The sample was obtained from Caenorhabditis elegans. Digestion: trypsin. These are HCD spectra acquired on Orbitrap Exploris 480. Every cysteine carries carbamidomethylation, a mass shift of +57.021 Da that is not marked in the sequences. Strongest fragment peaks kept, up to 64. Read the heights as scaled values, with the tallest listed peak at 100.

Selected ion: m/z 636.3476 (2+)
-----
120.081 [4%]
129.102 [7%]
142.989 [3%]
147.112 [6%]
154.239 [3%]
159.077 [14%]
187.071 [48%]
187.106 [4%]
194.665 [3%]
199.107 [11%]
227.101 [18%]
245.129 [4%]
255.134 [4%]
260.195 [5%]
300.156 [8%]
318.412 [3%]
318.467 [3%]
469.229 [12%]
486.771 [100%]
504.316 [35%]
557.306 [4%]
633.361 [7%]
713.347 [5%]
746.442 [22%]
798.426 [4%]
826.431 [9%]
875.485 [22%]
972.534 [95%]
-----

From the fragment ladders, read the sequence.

Precursor m/z 636.3476, charge 2+, neutral mass 1270.681 Da.

Start at 19.018 (water plus a proton) and follow the y series from the C-terminus:
y1 147.112: +128.094 = K
y2 260.195: +113.083 = L/I
y4 504.316: +244.121 = tentatively F + P, or L/I + M, order unknown
y5 633.361: +129.045 = E
y6 746.442: +113.081 = L/I
y7 875.485: +129.043 = E
y8 972.534: +97.049 = P
Delta mass, final y ion to intact peptide (MH+): 299.15 = tentatively L/I + W, order unknown

b ladder, starting at 1.007 for a proton, read from the N-terminus:
b? 187.071: +186.064 = tentatively W, or A + D, or E + G, order unknown
b? 300.156: +113.085 = L/I

Putting the steps together: [186.064]LPELE[244.121]LK. This is not a full sequence. L stands for leucine or isoleucine, which have the same mass.

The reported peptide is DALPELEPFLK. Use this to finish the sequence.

- DA: calculated 186.064, observed 186.064
- PF: calculated 244.121, observed 244.121
Its calculated mass is 1270.681 Da, and the precursor gives 1270.681.

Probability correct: 99%
Ions assigned: 147.11: y1, 260.20: y2, 504.32: y4, 633.36: y5, 746.44: y6, 875.49: y7, 972.53: y8, 486.77: y8 2+, 187.07: b2, 300.16: b3, 129.10: y1-H2O, 159.08: a2, 199.11: int. PE-CO, 227.10: int. PE, 245.13: int. PF, 469.23: int. PELE, 713.35: int. PELEPF, 120.08: Imm-F